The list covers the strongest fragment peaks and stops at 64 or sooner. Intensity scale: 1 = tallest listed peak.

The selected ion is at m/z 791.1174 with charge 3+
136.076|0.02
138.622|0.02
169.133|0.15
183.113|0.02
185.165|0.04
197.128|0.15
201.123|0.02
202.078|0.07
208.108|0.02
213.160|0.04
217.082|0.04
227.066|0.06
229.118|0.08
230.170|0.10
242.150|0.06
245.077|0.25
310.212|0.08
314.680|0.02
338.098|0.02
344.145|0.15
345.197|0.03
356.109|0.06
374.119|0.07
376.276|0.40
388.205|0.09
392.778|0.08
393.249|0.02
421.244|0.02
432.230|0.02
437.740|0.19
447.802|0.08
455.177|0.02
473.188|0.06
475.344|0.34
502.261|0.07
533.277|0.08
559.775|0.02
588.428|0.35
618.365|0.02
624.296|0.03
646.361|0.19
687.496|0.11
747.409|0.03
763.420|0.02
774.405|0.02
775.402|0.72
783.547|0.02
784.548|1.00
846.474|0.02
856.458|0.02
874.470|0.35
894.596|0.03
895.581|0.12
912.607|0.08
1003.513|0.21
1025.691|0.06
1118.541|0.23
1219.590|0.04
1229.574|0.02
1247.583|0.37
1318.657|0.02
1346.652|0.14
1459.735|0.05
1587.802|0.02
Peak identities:
mz,ion
169.13,internal PV-CO
185.17,internal VL-CO
197.13,internal PV
201.12,internal EV-CO
213.16,internal VL
217.08,internal ED-CO
227.07,internal ED-H2O
229.12,internal EV
230.17,tag ion
242.15,internal LQ
245.08,internal ED
310.21,internal PVL
344.15,internal VED
345.20,b1
356.11,internal EDE-H2O
374.12,internal EDE
376.28,y1
392.78,y5^2
432.23,b2
473.19,internal EVED
475.34,y2
533.28,b3
588.43,y3
618.37,a4
646.36,b4
687.50,y4
747.41,a5
775.40,b5
784.55,y5
846.47,a6
856.46,b6-H2O
874.47,b6
895.58,y6-NH3
912.61,y6
1003.51,b7
1025.69,y7
1118.54,b8
1219.59,a9
1229.57,b9-H2O
1247.58,b9
1318.66,a10
1346.65,b10
1459.74,b11
1587.80,b12
First choice: [TMT6plex]-DSTLEVEDEVLQPVLVK[TMT6plex]
Match confidence: 99%
Modified residues: a TMT 6/10/11-plex tag on the N-terminus and a TMT 6/10/11-plex tag on K17 | Formula: C100[13C]8H181N21[15N]2O35 | Precursor error: +0.2 ppm | Intensity explained: 89% | Protein: Nucleotide sugar dehydrogenase (EU348_16750, A0A411DQT2) | Neutral mass: 2370.330 Da | Order not shown by the fragments: none

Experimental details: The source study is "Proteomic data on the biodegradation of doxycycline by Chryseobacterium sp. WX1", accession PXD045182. organism=Chryseobacterium sp. P567. Recorded for this sample: strain: WX1; material: cells; time: 24 h; medium: doxycycline degradation medium. The digest was prepared with trypsin. Spectra were recorded on Orbitrap Exploris 480 using HCD fragmentation.